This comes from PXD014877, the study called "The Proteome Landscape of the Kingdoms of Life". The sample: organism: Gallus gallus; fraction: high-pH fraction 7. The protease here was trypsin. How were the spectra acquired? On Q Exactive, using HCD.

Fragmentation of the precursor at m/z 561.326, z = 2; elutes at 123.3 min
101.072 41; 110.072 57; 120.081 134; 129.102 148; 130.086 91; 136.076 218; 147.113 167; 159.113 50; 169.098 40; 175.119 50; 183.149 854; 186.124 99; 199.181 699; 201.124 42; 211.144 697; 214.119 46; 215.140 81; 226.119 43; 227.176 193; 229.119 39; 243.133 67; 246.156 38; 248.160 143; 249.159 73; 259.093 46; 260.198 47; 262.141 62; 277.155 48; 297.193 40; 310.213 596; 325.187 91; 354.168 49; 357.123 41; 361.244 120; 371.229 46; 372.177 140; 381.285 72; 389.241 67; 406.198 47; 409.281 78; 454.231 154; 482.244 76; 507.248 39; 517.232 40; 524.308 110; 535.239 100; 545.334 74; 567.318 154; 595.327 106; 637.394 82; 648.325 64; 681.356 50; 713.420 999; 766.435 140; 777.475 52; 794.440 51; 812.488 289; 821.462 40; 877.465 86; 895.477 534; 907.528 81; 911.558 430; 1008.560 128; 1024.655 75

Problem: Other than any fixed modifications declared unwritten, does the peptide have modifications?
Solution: No modifications to list.

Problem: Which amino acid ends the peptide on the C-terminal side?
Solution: Lysine (K)

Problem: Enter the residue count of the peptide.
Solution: 9 residues in total.

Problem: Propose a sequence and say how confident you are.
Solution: LLEELYITK, very strong

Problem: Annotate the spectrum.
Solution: y(1) (147.113) | y(2) (248.160) | y(3) (361.244) | y(4) (524.308) | y(5) (637.394) | y(6) (766.435) | y(7) (895.477) | y(8) (1008.560) | b(2) (227.176) | y(1)-H2O (129.102) | y(1)-NH3 (130.086) | y(7)-H2O (877.465) | a(2) (199.181) | int LEE-H2O (354.168) | int LEE (372.177) | int ELY (406.198) | int EELY (535.239) | imm. Y (136.076)

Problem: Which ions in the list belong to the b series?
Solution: b2.

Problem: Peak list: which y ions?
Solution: y1, y2, y3, y4, y5, y6, y7 and y8.

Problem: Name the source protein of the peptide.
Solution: DDHD domain containing 1 (DDHD1, A0A8V0YYF2, Gallus gallus), residues 556 to 564.

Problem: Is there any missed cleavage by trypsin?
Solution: No.